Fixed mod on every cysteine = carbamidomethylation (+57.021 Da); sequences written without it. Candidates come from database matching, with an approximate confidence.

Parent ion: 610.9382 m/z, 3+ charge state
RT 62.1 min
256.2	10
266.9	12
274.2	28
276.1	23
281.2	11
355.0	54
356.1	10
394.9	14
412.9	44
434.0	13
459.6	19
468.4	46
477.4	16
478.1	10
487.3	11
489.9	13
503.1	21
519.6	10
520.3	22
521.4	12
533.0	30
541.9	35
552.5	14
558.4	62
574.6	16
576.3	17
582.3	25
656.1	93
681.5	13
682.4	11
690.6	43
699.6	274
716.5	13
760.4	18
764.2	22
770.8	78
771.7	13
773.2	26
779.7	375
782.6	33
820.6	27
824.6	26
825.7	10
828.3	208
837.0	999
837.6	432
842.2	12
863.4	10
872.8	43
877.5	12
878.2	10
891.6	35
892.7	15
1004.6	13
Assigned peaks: y2+ +EK = 276.1, y6+ = 824.6, y8++ +EE = 541.9, y10++ +VE = 656.1, y11++ +S = 699.6, y12++ +C = 779.7, y13++ +D = 837.0, y13+++ = 558.4, b3+ +SAD = 274.2, y7-H2O++ = 468.4, b5-H2O+ = 503.1, y13-H2O++ or y13-NH3++ = 828.3, y6+ isotope = 825.7
Likeliest peptide: SADCSVEEEPWKHEK [confident, 99%]
PTMs: only the fixed ones
Source protein: Amino acid transporter (SLC1A2, A0AAA9S3R5)
Species: Bos taurus

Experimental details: The sample was sourced from Bos taurus. Sample conditions: material: brain cortex; health: healthy; treatment: aged (16-24 years). Cleavage enzyme: trypsin. Mass spectrometer: LTQ Orbitrap. Fragmentation method: CID. The fragment scans are low resolution (about ±0.5 m/z).